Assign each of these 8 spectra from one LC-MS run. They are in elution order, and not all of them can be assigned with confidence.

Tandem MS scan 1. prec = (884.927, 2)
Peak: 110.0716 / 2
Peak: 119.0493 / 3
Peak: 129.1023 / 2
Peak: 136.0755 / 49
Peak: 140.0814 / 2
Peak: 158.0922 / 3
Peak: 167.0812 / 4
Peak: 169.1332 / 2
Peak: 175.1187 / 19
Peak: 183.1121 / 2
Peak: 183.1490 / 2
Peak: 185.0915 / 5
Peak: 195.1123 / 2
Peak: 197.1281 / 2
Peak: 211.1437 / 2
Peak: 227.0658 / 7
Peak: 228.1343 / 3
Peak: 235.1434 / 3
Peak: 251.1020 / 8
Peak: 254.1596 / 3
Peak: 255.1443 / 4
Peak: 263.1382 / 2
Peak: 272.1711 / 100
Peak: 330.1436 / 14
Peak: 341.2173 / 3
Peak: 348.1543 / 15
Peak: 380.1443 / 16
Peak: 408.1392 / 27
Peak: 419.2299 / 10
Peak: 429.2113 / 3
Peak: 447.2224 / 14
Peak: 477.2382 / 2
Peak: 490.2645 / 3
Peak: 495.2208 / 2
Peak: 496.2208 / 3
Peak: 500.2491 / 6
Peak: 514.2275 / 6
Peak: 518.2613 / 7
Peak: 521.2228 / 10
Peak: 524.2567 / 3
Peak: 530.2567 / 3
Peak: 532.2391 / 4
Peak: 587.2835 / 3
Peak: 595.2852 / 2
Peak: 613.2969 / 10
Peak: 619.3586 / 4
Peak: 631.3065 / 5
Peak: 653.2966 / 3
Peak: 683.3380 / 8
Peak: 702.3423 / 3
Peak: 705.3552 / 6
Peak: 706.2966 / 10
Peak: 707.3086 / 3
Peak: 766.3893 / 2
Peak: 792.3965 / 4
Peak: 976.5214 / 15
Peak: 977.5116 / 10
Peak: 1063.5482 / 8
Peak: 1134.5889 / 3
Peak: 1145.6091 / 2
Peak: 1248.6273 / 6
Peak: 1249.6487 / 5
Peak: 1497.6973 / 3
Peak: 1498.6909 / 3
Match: (+42.01)-SDYINASPIIEHDPR
P(correct): 99%
Explained peaks: y1 at 175.1187; y2 at 272.1711; y4 at 524.2567; y5 at 653.2966; y6 at 766.3893; y8 at 976.5214; y9 at 1063.5482; y10 at 1134.5889; y11 at 1248.6273; b3 at 408.1392; b4 at 521.2228; b6 at 706.2966; b13 at 1497.6973; y1-NH3 at 158.0922; y2-H2O at 254.1596; y2-NH3 at 255.1443; b2-H2O at 227.0658; a3 at 380.1443; internal-SP-H2O at 167.0812; internal-PI-CO at 183.1490; internal-SP at 185.0915; internal-PI at 211.1437; internal-IN at 228.1343; internal-IEHD at 495.2208; internal-PIIEHD at 705.3552; immonium H at 110.0716; immonium Y at 136.0755; b13 isotope at 1498.6909

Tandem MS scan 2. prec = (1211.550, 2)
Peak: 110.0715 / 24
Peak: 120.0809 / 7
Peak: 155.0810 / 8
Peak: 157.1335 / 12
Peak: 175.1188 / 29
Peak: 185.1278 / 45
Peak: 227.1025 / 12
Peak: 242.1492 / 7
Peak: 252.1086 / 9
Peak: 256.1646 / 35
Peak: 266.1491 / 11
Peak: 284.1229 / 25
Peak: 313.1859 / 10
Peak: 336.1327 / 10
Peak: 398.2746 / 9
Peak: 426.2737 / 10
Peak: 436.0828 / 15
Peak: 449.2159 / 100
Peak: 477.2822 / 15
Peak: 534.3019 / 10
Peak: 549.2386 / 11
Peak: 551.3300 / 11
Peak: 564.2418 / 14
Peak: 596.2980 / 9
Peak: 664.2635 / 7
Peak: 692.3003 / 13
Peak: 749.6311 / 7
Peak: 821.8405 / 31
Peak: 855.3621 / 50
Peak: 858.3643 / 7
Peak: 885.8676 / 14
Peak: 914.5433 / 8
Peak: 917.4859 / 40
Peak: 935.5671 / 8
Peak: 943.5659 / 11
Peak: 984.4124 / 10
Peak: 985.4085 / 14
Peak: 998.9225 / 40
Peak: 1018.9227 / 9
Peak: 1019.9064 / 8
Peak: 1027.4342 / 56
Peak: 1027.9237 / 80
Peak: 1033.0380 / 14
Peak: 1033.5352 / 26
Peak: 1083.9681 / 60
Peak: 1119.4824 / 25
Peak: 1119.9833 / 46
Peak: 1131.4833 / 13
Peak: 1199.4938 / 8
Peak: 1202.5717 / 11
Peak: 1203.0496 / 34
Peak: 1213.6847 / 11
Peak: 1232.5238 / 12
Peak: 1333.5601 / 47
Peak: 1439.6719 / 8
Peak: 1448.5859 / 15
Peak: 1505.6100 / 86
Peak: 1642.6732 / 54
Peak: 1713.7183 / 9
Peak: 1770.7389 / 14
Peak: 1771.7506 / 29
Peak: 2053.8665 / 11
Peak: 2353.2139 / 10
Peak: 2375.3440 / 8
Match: LAALGPEGAHGDTTFEYQ(+0.98)DLC(+57.02)R
P(correct): 99%
Explained peaks: y1 at 175.1188; y5 at 692.3003; y6 at 855.3621; y7 at 984.4124; y8 at 1131.4833; y9 at 1232.5238; y10 at 1333.5601; y11 at 1448.5859; y12 at 1505.6100; y13 at 1642.6732; y13^2 at 821.8405; y14 at 1713.7183; y15 at 1770.7389; y15^2 at 885.8676; y17^2 at 998.9225; y18 at 2053.8665; y18^2 at 1027.4342; y19^2 at 1083.9681; y20^2 at 1119.4824; b2 at 185.1278; b3 at 256.1646; b5 at 426.2737; b10 at 917.4859; y18-NH3^2 at 1018.9227; a2 at 157.1335; a5 at 398.2746; precursor-NH3^2 at 1203.0496; internal-GP at 155.0810; internal-PE at 227.1025; internal-ALG at 242.1492; internal-GPE at 284.1229; internal-AALG at 313.1859; internal-PEGAHG at 549.2386; immonium H at 110.0715; immonium F at 120.0809; y20^2 isotope at 1119.9833

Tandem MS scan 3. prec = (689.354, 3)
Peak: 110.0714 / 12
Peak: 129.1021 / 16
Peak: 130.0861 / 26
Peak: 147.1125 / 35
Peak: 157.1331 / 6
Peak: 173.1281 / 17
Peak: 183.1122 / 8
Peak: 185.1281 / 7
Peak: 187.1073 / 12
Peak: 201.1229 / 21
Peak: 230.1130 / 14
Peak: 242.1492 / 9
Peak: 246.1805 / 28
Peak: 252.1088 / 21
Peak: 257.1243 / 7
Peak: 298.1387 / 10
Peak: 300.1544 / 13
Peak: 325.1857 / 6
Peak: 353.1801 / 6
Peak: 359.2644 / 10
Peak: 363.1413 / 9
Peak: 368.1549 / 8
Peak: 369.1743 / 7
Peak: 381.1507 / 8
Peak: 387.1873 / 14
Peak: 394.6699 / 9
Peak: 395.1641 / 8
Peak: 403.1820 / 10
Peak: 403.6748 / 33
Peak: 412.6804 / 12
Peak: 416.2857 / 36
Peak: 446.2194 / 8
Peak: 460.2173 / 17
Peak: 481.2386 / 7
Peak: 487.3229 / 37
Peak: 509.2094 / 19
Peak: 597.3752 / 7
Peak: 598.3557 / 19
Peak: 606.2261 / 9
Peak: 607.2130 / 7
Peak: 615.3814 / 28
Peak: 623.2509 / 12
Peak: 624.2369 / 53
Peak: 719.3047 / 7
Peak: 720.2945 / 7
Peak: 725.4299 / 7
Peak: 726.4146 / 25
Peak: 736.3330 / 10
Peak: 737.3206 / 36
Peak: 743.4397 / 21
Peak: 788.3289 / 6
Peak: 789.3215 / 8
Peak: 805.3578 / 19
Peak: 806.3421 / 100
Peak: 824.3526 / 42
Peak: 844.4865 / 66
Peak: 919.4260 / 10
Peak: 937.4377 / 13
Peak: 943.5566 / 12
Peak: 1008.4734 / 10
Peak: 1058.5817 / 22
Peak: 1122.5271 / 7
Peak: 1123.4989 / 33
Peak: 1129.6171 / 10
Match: HNEQN(+0.98)LSLADVTQQAGLVK
P(correct): 95%
Explained peaks: y1 at 147.1125; y2 at 246.1805; y3 at 359.2644; y4 at 416.2857; y5 at 487.3229; y6 at 615.3814; y7 at 743.4397; y8 at 844.4865; y9 at 943.5566; y10 at 1058.5817; y11 at 1129.6171; b2 at 252.1088; b3 at 381.1507; b4 at 509.2094; b5 at 624.2369; b6 at 737.3206; b7 at 824.3526; b7^2 at 412.6804; b8 at 937.4377; b9 at 1008.4734; b10 at 1123.4989; y1-H2O at 129.1021; y1-NH3 at 130.0861; y6-NH3 at 598.3557; y7-NH3 at 726.4146; b3-H2O at 363.1413; b5-H2O at 606.2261; b5-NH3 at 607.2130; b6-H2O at 719.3047; b6-NH3 at 720.2945; b7-H2O at 806.3421; b7-H2O^2 at 403.6748; b8-H2O at 919.4260; b8-H2O^2 at 460.2173; internal-LA-CO at 157.1331; internal-LS-CO at 173.1281; internal-LS-H2O at 183.1122; internal-LA at 185.1281; internal-LS at 201.1229; internal-TQ at 230.1130; internal-AGL at 242.1492; internal-QQ at 257.1243; internal-LAD at 300.1544; internal-SLAD at 387.1873; immonium H at 110.0714

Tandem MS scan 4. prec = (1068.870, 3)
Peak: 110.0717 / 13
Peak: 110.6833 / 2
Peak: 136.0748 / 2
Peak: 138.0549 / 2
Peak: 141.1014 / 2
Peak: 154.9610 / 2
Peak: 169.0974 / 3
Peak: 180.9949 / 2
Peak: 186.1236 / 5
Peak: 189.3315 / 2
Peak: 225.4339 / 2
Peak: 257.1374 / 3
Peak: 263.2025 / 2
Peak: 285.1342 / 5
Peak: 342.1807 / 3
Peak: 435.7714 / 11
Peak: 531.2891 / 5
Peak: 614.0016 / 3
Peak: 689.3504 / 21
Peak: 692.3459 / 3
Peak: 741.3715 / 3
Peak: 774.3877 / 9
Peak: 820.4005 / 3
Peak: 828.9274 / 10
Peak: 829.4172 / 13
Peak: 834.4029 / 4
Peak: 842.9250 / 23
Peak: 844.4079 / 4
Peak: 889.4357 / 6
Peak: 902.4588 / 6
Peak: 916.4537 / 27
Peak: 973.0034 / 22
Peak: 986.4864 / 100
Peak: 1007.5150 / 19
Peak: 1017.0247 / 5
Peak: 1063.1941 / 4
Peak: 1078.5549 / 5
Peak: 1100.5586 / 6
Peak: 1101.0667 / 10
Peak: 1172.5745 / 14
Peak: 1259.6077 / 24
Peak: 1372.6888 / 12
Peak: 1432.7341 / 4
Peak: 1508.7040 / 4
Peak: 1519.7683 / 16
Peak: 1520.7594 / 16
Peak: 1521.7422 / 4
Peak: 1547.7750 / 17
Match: NVQTQETRTLTQFHFLSWPAEGTPASTR selected as M+1
P(correct): 90%
Explained peaks: y5 at 531.2891; y7 at 689.3504; y9 at 889.4357; y10 at 986.4864; y11 at 1172.5745; y12 at 1259.6077; y13 at 1372.6888; y14 at 1519.7683; y16^2 at 902.4588; b3 at 342.1807; b13 at 1547.7750; b13^2 at 774.3877; b14^2 at 842.9250; b15^2 at 916.4537; b16^2 at 973.0034; y15-NH3^2 at 820.4005; b12-NH3^2 at 692.3459; b14-NH3^2 at 834.4029; b17-H2O^2 at 1007.5150; b18-H2O^2 at 1100.5586; a2 at 186.1236; internal-PA-CO at 141.1014; internal-PA at 169.0974; internal-FH at 285.1342; immonium H at 110.0717; b18-H2O^2 isotope at 1101.0667; y14 isotope at 1520.7594

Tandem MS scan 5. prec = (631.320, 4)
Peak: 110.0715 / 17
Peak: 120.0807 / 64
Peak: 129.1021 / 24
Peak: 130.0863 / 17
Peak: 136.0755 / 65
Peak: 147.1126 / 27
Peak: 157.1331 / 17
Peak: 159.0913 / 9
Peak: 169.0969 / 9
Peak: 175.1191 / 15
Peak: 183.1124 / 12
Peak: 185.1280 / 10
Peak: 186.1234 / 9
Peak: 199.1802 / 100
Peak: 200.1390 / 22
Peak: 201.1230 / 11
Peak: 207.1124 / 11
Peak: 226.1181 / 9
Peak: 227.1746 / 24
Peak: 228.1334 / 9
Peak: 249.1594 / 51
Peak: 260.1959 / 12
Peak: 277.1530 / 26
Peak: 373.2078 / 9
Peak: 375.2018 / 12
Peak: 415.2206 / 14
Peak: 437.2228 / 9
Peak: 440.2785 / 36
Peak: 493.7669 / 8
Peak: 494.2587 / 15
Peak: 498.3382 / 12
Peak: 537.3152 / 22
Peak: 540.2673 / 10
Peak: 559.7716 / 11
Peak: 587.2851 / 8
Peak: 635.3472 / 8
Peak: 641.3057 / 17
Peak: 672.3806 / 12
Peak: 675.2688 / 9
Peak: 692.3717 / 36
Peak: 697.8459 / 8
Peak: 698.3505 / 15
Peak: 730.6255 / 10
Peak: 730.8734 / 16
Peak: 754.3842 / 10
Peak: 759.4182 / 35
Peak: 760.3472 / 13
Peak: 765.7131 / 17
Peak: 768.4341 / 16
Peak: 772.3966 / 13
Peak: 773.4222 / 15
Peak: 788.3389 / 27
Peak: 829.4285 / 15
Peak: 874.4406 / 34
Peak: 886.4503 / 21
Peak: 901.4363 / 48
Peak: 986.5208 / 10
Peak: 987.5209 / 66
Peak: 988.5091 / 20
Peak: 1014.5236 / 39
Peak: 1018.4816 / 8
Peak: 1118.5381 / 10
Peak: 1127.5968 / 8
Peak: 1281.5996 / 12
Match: LLSDDRSNILIYMTGHGGNGFLK selected as M+1
P(correct): 90%
Explained peaks: y1 at 147.1126; y2 at 260.1959; y6 at 635.3472; y7 at 692.3717; y8 at 829.4285; y8^2 at 415.2206; y9 at 886.4503; y10^2 at 494.2587; y11 at 1118.5381; y11^2 at 559.7716; y12 at 1281.5996; y12^2 at 641.3057; y13^2 at 697.8459; y14^2 at 754.3842; y19^3 at 698.3505; y21^3 at 765.7131; b2 at 227.1746; b8 at 901.4363; b9 at 1014.5236; b10 at 1127.5968; y1-H2O at 129.1021; y1-NH3 at 130.0863; a2 at 199.1802; a9 at 986.5208; internal-LS-H2O at 183.1124; internal-NI-CO at 200.1390; internal-LS at 201.1230; internal-NI at 228.1334; internal-IY-CO at 249.1594; internal-IY at 277.1530; immonium H at 110.0715; immonium F at 120.0807; immonium Y at 136.0755; a9 isotope at 987.5209

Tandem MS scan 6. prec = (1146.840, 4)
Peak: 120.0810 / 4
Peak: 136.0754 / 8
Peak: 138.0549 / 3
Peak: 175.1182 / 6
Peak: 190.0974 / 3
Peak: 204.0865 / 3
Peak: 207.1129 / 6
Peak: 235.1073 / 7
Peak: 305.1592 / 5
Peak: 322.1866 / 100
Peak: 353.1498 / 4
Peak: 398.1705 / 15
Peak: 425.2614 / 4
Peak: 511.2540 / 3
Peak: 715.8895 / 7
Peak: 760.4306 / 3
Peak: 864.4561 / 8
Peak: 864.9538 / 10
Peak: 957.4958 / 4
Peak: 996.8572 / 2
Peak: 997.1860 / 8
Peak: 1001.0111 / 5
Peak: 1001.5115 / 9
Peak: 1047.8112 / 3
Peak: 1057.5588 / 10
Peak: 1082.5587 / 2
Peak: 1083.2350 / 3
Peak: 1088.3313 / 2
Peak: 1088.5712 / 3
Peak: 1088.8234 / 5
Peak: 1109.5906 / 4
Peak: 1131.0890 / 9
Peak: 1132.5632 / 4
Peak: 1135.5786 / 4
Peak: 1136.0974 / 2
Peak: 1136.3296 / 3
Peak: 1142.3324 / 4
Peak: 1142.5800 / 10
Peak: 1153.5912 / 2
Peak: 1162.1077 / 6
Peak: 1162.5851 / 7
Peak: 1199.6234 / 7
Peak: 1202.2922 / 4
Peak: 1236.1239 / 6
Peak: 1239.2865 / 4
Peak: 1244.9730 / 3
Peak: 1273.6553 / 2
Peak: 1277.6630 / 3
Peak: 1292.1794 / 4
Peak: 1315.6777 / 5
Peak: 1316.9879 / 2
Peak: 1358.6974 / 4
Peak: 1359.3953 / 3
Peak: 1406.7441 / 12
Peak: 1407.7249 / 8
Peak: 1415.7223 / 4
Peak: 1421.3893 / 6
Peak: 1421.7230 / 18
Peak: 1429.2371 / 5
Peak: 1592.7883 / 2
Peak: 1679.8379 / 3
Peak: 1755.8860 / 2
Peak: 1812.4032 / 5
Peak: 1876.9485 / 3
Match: SFYLKNVQTQETRTLTQFHFLSWPAEGTPASTRPLLDFR selected as M+1
P(correct): 40%
Alternatives: SFYLKN(+0.98)VQTQETRTLTQFHFLSWPAEGTPASTRPLLDFR - 25%; SFYLKNVQ(+0.98)TQETRTLTQFHFLSWPAEGTPASTRPLLDFR - 15%
Explained peaks, taking the likeliest candidate: y1 at 175.1182; y2 at 322.1866; y6 at 760.4306; y13^2 at 715.8895; y16^2 at 864.4561; y17^2 at 957.4958; y18^2 at 1001.0111; y19^2 at 1057.5588; y20^2 at 1131.0890; y21^2 at 1199.6234; y26^3 at 996.8572; y28^3 at 1082.5587; y33^3 at 1277.6630; y34^3 at 1315.6777; b2 at 235.1073; b3 at 398.1705; b4 at 511.2540; b19^2 at 1162.1077; b21^2 at 1292.1794; b37^3 at 1421.3893; y2-NH3 at 305.1592; b12-H2O at 1421.7230; b14-NH3 at 1679.8379; b19-NH3^2 at 1153.5912; a2 at 207.1129; precursor-NH3^4 at 1142.3324; immonium F at 120.0810; immonium Y at 136.0754; y16^2 isotope at 864.9538; y26^3 isotope at 997.1860; y18^2 isotope at 1001.5115; precursor-NH3^4 isotope at 1142.5800

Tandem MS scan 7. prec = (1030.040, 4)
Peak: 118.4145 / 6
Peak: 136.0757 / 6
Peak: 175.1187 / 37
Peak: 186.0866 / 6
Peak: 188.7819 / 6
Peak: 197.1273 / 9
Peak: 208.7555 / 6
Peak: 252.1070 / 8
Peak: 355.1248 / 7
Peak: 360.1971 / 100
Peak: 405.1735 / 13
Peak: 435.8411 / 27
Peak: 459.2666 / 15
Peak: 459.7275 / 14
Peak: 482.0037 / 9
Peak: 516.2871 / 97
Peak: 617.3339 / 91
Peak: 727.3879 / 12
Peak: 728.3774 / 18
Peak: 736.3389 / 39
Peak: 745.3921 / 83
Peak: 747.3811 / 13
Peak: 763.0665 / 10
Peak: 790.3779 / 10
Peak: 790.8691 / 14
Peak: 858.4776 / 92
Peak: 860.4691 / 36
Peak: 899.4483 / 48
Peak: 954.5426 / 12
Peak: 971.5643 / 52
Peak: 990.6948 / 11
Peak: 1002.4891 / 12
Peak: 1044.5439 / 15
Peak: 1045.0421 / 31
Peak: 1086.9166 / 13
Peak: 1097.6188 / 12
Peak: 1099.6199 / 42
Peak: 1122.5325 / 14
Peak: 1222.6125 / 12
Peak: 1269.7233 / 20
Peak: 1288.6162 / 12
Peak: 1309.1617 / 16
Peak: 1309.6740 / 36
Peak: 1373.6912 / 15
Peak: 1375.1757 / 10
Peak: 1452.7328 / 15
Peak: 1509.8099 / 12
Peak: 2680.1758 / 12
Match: HNEQNLSLADVTQQAGLVK(+43.01)SELEAQTGLQILQTGVGQR
P(correct): 90%
Explained peaks: y1 at 175.1187; y3 at 360.1971; y4 at 459.2666; y5 at 516.2871; y6 at 617.3339; y7 at 745.3921; y8 at 858.4776; y9 at 971.5643; y10 at 1099.6199; y12 at 1269.7233; b2 at 252.1070; b6 at 736.3389; y7-H2O at 727.3879; y7-NH3 at 728.3774; y9-NH3 at 954.5426; b8-H2O^2 at 459.7275; internal-GQ at 186.0866

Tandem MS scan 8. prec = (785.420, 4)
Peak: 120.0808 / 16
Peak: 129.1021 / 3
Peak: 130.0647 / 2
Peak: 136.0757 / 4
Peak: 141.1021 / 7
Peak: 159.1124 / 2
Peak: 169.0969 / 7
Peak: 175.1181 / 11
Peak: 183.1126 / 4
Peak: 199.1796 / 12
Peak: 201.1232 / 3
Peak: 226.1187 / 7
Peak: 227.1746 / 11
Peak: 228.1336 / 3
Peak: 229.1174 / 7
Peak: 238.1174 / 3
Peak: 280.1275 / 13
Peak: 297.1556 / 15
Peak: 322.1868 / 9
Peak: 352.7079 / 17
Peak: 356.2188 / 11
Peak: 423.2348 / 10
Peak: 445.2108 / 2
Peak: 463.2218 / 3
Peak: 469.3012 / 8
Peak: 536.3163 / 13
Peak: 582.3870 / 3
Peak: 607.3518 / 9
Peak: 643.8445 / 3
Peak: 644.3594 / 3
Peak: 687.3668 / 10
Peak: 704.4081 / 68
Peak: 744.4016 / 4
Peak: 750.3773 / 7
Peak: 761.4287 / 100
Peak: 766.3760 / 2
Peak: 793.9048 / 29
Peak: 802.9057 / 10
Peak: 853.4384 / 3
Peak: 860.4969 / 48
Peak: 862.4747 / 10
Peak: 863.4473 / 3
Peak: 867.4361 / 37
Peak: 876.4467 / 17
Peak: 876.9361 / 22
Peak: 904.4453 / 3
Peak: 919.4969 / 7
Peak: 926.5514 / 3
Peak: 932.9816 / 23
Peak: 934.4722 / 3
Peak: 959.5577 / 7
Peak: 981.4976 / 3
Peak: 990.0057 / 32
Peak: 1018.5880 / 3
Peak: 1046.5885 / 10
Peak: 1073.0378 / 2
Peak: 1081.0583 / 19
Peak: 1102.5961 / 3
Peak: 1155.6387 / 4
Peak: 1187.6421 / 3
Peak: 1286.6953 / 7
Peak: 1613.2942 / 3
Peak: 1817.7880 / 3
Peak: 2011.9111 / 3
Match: LLEILAEHVHMSSGSFIN(+0.98)ISVVGPALTFR
P(correct): 50%
Alternatives: LLEILAEHVHMSSGSFINISVVGPALTFR selected as M+1 - 50%
Explained peaks, taking the likeliest candidate: y1 at 175.1181; y2 at 322.1868; y3 at 423.2348; y4 at 536.3163; y5 at 607.3518; y6 at 704.4081; y6^2 at 352.7079; y7 at 761.4287; y8 at 860.4969; y9 at 959.5577; y10 at 1046.5885; b2 at 227.1746; b3 at 356.2188; b4 at 469.3012; b5 at 582.3870; b9 at 1018.5880; b10 at 1155.6387; b11 at 1286.6953; b11^2 at 643.8445; b12^2 at 687.3668; b15^2 at 802.9057; b16^2 at 876.4467; b17^2 at 932.9816; y7-NH3 at 744.4016; b14-H2O^2 at 750.3773; b15-H2O^2 at 793.9048; b16-H2O^2 at 867.4361; b18-H2O^2 at 981.4976; a2 at 199.1796; internal-PA-CO at 141.1021; internal-PA at 169.0969; internal-IS-H2O at 183.1126; internal-IS at 201.1232; internal-GPA at 226.1187; internal-IN(+0.98) at 229.1174; immonium F at 120.0808

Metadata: This one is from Homo sapiens. The peptides result from digestion with trypsin. Fragmentation was done with HCD.